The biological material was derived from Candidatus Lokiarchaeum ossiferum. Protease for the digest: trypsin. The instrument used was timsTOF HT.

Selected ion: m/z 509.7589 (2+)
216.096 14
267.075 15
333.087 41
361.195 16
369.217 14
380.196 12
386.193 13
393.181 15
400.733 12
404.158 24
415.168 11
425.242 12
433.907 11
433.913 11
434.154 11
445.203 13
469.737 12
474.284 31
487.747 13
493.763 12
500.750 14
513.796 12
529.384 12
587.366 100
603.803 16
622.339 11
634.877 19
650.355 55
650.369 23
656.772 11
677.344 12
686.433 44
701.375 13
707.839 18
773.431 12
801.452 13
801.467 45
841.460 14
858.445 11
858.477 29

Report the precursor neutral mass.
1017.503 Da, found by subtracting 1.00728 from the m/z and multiplying the difference by 2.

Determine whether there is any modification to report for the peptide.
Yes, the peptide carries carbamidomethylation on C1.

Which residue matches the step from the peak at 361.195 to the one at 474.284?
The gap amounts to 113.089; the matching residue is leucine or isoleucine (L/I) at residue mass 113.084.

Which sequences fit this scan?
C(cam)GDVLLWR [0.99]

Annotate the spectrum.
y(2) (361.195), y(3) (474.284), y(4) (587.366), y(5) (686.433), y(6) (801.467), y(7) (858.477), b(3) (333.087), y(7)-17 (841.460), p-18^2+ (500.750)

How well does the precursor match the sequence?
The calculated value is m/z 509.7606, and the resulting error is -3.3 ppm.